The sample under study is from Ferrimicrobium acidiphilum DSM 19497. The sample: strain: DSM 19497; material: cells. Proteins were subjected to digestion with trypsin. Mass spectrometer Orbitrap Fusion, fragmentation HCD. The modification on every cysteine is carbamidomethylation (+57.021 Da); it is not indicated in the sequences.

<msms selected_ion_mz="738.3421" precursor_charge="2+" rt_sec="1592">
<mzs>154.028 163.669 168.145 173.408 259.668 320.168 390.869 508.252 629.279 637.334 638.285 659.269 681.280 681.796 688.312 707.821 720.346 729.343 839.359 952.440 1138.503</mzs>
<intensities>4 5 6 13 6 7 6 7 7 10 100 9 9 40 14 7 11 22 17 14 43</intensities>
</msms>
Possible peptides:
* ISHGELTDDEFGR | 99%
PTMs: none
Precursor mass error: +0.5 ppm
Share of listed intensity explained: 73%
Source protein: Methionine synthase (metH, A0A0D8FYZ1)
Protein positions: 847-859
Species: Ferrimicrobium acidiphilum
Order not fixed by the main ion series: G4-E5, T7-D9, E10-R13
Identified fragments: y(4) = 508.252 | y(11)-H2O 2+ = 629.279 | b(6) = 637.334 | y(11) 2+ = 638.285 | y(12) 2+ = 681.796 | p-H2O 2+ = 729.343 | y(7) = 839.359 | y(8) = 952.440 | y(10) = 1138.503